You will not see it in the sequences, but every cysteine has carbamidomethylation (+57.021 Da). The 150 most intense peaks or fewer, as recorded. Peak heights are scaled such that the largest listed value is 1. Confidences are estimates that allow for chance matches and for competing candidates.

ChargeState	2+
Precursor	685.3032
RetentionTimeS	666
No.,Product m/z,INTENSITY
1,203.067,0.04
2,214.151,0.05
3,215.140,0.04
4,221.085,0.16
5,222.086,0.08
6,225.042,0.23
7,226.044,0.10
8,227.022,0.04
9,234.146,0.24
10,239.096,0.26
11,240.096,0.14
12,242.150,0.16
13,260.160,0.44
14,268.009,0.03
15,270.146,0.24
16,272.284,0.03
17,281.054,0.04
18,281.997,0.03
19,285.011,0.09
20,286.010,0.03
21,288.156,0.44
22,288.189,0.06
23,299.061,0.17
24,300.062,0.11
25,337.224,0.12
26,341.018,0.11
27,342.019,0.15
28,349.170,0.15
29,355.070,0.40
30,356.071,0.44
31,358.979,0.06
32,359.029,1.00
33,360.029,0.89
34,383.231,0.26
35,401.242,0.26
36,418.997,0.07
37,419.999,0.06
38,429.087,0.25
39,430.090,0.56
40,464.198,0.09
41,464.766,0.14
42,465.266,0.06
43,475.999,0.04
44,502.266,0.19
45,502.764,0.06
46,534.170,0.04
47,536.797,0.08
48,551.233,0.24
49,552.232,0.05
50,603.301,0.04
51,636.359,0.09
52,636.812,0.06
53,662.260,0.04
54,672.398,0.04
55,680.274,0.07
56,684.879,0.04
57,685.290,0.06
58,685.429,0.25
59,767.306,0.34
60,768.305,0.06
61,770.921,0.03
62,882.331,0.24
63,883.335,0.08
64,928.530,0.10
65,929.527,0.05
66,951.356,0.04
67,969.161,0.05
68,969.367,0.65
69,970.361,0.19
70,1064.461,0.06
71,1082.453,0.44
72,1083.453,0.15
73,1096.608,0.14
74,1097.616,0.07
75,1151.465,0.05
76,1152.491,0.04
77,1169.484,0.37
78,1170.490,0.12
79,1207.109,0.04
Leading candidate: K[Lactyl]SLSDSESDDSK
Confidence in the match: 75%
Next best: n/a
Precursor neutral mass: 1368.592 Da
Identified fragments:
y2: 234.15
y3: 349.17
y4: 464.20
y5: 551.23
y6: 680.27
y7: 767.31
y8: 882.33
y9: 969.37
y10: 1082.45
y11: 1169.48
b2: 288.16
b3: 401.24
b5: 603.30
y6-H2O: 662.26
y9-H2O: 951.36
y11-H2O: 1151.47
b2-H2O: 270.15
b3-H2O: 383.23
a2: 260.16
int. SD: 203.07
y5+i: 552.23
y7+i: 768.31
y8+i: 883.34
y10+i: 1083.45
y11+i: 1170.49

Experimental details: Source species: Homo sapiens. Recorded for this sample: strain: HepG2; material: cells; health: hepatoblastoma; genotype: SIRT1 knockout; extract: lysine lactylation peptide enrichment (pan anti-Kla). Digestion enzyme: trypsin. Spectra from Q Exactive HF, fragmentation method HCD.